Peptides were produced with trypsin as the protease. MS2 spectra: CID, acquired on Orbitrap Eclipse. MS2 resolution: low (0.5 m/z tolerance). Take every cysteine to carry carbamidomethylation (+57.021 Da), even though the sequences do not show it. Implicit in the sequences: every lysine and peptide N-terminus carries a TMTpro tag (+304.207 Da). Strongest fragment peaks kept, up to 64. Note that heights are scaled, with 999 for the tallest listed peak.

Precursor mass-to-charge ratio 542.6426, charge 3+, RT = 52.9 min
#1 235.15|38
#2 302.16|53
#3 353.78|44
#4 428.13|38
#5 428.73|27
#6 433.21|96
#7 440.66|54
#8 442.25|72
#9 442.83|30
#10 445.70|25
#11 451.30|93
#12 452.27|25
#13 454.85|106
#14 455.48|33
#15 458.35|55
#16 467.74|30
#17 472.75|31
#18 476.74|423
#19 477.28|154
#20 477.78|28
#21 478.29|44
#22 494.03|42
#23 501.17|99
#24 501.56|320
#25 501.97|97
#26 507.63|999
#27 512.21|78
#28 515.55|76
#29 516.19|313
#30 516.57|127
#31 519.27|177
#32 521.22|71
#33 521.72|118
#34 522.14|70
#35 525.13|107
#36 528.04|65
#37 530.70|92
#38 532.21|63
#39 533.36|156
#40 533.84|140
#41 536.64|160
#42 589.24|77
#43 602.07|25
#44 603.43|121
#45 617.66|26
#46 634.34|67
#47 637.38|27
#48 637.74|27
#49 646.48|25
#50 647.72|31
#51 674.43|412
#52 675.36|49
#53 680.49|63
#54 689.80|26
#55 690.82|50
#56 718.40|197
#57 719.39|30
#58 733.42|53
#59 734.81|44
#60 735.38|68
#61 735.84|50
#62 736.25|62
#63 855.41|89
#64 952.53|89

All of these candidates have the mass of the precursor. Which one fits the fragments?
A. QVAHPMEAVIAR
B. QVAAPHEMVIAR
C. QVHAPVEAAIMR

B, i.e. QVAAPHEMVIAR. Per candidate, the matched b and y ions number 7 for A, 16 for B and 4 for C.

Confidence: 99%
Matched peaks:
b1 433.21
b6^2 454.85
y4 458.35
y8^2 476.74
b7^2 519.27
parent-H2O^3 536.64
b3 603.43
b9^2 634.34
b4 674.43
b4+i 675.36
y6 718.40
y6+i 719.39
y7 855.41
y8 952.53